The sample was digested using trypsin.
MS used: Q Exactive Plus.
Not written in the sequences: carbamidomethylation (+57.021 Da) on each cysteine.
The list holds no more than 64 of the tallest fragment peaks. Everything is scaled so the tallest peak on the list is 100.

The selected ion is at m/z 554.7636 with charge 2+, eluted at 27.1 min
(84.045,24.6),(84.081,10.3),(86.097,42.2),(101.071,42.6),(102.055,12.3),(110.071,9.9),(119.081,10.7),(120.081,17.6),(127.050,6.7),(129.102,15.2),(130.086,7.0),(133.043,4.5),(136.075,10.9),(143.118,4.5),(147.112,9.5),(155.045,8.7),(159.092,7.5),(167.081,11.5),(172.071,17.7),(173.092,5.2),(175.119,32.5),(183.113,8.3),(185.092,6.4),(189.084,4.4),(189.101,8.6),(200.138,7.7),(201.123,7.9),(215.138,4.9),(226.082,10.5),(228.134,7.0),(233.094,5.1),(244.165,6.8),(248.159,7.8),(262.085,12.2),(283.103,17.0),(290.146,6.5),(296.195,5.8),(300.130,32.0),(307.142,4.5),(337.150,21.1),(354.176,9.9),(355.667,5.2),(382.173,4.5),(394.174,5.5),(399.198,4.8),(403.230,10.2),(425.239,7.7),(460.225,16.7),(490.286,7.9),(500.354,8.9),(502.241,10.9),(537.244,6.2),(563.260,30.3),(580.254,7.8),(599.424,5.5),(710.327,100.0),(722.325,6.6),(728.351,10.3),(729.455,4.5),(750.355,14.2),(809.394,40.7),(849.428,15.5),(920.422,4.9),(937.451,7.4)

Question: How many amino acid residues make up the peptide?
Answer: The peptide has 9 residues.

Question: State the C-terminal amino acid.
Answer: Arginine, symbol R.

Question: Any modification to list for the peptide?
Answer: No, none.

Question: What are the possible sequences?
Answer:
1) GNQVFCLDR (99%)

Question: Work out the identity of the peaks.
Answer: y5 710.33 | imm. Q 101.07 | imm. L/I 86.10 | y6 809.39 | y1 175.12 | b3 300.13 | y4 563.26 | imm. Q-NH3 84.05 | b2 172.07 | imm. F 120.08 | b3-NH3 283.10 | y7-H2O(2+) 460.23 | y3 403.23 | b2-NH3 155.05 | int QV-CO 200.14 | y7 937.45 | int QV 228.13 | y2 290.15 | y5(2+) 355.67 | y7-NH3 920.42 | b4 399.20 | b4-NH3 382.17 | imm. C(cam) 133.04